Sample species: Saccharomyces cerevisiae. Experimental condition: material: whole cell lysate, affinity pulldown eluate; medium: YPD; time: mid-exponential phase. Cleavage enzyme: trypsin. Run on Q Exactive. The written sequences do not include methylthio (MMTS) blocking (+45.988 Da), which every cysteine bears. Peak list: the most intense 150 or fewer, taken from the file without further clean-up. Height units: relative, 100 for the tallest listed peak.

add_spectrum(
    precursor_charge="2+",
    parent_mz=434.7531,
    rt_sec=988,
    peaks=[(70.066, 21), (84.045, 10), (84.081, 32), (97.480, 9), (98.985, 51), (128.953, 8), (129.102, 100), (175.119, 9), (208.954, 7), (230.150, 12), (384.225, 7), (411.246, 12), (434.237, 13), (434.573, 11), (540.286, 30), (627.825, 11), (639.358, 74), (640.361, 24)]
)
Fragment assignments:
y1 +R 175.119
y3 +HV 411.246
y4 +E 540.286
y5 +V 639.358
y6^2+ +K 384.225
b2 +TK 230.150
immonium E-H2O 84.045
immonium K-NH3 84.081
y5 isotope 640.361
Sequence: TKVEHVR (confidence 0.99)
Theoretical neutral mass: 867.4926 Da
Precursor error: -1.2 ppm
Matched intensity: 47%
Cleavages seen: 5 of 6
From protein: Glycine--tRNA ligase 1, mitochondrial (GRS1, P38088)
Stretches of unproven order: H5-V6